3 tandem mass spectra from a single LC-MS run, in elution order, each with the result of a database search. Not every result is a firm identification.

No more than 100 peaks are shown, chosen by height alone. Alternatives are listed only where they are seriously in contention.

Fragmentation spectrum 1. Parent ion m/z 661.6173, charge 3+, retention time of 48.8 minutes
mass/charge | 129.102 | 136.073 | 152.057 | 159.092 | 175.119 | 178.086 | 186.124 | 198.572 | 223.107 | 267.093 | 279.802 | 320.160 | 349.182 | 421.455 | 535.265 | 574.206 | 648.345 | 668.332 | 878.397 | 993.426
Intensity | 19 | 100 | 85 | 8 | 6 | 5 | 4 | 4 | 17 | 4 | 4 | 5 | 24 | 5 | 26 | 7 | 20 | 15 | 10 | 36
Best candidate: YS(ph)STETLKDDDLWSSR - 35%; else YSS(ph)TETLKDDDLWSSR - 30%; else YSST(ph)ETLKDDDLWSSR - 15%
Peak annotations (first sequence): immonium W 159.092 | y1 175.119 | y3 349.182 | y4 535.265 | y5 648.345 | y11^2 668.332 | y7 878.397 | y8 993.426

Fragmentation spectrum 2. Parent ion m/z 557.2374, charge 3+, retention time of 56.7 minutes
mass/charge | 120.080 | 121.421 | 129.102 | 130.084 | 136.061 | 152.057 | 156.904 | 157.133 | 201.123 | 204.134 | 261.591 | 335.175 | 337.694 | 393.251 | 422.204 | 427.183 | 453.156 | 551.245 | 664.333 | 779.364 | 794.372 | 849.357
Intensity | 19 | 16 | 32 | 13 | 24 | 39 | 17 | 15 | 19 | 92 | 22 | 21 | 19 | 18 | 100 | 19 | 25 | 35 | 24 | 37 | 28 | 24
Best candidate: NS(ph)DMHLLDLESMGK - 90%
Peak annotations: y1-18 129.102 | y1-17 130.084 | y2 204.134 | y3 335.175 | y4 422.204 | y5 551.245 | y6 664.333 | y7 779.364

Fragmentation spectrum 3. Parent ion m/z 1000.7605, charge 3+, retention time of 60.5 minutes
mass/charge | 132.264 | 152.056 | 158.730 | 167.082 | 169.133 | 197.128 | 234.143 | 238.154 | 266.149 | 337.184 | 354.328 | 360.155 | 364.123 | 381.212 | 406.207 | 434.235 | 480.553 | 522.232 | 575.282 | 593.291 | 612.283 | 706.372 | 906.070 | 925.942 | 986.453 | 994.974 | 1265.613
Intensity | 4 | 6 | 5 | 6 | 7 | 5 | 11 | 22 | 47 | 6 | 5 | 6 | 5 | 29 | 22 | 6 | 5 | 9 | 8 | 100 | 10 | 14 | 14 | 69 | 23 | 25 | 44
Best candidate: VSS(ph)PVASGMSS(ph)PSGGSTVSFSHTLPDFSK - 20%; else VSS(ph)PVAS(ph)GMSSPSGGSTVSFSHTLPDFSK - 5%; else VS(ph)S(ph)PVASGMSSPSGGSTVSFSHTLPDFSK - 5%; else VSS(ph)PVASGMS(ph)SPSGGSTVSFSHTLPDFSK - 5%
Peak annotations (first sequence): PV-28 internal 169.133 | PV internal 197.128 | y2 234.143 | PDF internal 360.155 | S(ph)PV internal 364.123 | y3 381.212 | y5-18 575.282 | y5 593.291 | y6 706.372 | y18^2 925.942 | y11 1265.613

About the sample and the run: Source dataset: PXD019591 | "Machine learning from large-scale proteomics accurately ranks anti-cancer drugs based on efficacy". organism=Homo sapiens. Conditions of this sample: material: cancer cell line. Digestion enzyme: trypsin. MS instrument: Q Exactive Plus.